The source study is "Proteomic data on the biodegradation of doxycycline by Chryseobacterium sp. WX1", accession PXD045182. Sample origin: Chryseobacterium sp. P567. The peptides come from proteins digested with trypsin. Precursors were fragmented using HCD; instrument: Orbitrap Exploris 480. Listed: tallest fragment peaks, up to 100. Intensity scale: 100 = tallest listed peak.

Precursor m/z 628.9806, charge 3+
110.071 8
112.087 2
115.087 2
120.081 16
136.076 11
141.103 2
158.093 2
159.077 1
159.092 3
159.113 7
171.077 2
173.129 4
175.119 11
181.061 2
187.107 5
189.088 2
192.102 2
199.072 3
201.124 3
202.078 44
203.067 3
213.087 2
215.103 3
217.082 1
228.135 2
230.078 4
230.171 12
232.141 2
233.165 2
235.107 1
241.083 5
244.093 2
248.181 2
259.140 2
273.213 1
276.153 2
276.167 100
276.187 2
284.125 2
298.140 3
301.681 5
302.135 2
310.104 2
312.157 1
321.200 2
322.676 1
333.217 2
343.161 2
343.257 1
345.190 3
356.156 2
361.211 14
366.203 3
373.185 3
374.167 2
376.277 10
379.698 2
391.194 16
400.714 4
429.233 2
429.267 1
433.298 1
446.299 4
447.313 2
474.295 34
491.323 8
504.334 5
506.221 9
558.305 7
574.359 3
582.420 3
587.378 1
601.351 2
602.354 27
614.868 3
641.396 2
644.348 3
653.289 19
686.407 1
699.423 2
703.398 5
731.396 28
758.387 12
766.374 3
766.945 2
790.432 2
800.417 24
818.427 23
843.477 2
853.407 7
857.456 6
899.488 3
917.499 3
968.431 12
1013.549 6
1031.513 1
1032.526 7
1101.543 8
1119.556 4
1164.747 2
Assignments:
y1 +R	175.119
y2 +T	276.167
y3 +N(deam)	391.194
y4 +D	506.221
y5 +F	653.289
y6 +L	766.374
y7 +S	853.407
y8 +D	968.431
b1 +(tmt)-M	361.211
b2 +L	474.295
b3 +Q	602.354
b4 +E	731.396
b5 +S	818.427
b6 +V	917.499
b7 +D	1032.526
b8 +S	1119.556
y1-NH3	158.093
y2-NH3	259.140
y3-H2O	373.185
y3-NH3	374.167
b5-H2O	800.417
b6-H2O	899.488
b8-H2O	1101.543
a1	333.217
a2	446.299
a3	574.359
a4	703.398
a5	790.432
int(SV-CO)	159.113
int(SL-CO)	173.129
int(SV)	187.107
int(ES-CO)	189.088
int(ES-H2O)	199.072
int(SL)	201.124
int(DS)	203.067
int(VD)	215.103
int(ES)	217.082
int(SVD-H2O)	284.125
int(SVD)	302.135
immonium R-NH3	112.087
immonium F	120.081
whole tag	230.171
Possible identities:
1. (tmt)-MLQESVDSLFDN(deam)TR: 99%
Molecular formula: C77[13C]4H130N19[15N]O29S | Error: +3.3 ppm | Intensity explained: 67% | Backbone bonds with an ion: 13 of 13 | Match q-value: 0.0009